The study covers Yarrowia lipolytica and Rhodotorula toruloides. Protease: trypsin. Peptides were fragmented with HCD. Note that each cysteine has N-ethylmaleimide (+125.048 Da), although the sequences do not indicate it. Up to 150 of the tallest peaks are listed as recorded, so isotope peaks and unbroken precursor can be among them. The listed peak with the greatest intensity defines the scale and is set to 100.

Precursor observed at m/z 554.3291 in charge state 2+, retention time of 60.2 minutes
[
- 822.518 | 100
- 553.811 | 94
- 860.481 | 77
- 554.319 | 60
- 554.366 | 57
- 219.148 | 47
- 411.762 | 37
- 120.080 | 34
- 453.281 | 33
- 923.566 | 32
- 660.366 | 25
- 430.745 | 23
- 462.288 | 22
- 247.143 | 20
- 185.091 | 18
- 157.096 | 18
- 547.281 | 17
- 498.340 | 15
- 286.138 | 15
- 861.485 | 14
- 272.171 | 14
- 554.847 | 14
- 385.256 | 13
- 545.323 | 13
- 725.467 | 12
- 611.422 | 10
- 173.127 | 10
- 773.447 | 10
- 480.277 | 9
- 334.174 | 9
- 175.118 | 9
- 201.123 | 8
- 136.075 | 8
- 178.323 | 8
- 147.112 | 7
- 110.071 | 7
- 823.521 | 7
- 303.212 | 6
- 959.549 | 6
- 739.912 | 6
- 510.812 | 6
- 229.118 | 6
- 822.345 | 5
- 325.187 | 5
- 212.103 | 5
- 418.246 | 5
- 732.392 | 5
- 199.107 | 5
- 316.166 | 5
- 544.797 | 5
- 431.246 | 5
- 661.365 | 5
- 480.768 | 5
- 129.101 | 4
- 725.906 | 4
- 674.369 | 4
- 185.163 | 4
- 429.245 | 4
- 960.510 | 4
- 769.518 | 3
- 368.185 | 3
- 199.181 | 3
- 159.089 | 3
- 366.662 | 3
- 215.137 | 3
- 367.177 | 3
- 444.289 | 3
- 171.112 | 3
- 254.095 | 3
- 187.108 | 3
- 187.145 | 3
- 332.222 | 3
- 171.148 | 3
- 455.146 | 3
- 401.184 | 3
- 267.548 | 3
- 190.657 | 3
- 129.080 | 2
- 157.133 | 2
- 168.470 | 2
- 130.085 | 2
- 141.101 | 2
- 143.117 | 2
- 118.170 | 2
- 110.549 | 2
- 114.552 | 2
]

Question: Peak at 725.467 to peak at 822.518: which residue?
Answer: Spacing 97.051 -> proline (P), residue mass 97.053.

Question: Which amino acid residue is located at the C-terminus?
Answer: R, arginine.

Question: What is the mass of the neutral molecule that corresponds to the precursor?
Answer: (m/z − 1.00728) × 2 = 1106.644 Da.

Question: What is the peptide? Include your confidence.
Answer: SPTPNLLLPR - 99%

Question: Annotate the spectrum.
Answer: 822.518 is y7; 411.762 is y7(2+); 453.281 is y8-H2O(2+); 923.566 is y8; 462.288 is y8(2+); 185.091 is b2; 157.096 is a2; 498.340 is y4; 286.138 is b3; 272.171 is y2; 385.256 is y3; 545.323 is p-H2O(2+); 725.467 is y6; 611.422 is y5; 175.118 is y1; 823.521 is y7 iso1; 510.812 is y9(2+); 325.187 is int(PNL); 212.103 is int(PN); 199.107 is int(PT); 171.112 is int(PT-CO)

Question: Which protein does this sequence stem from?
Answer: Palmitoyltransferase (RHTO0S_22e00936g, A0A061BM04, Rhodotorula toruloides), residues 152 to 161 (other genes whose proteins hold it: 2).

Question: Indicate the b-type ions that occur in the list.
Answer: b2 and b3.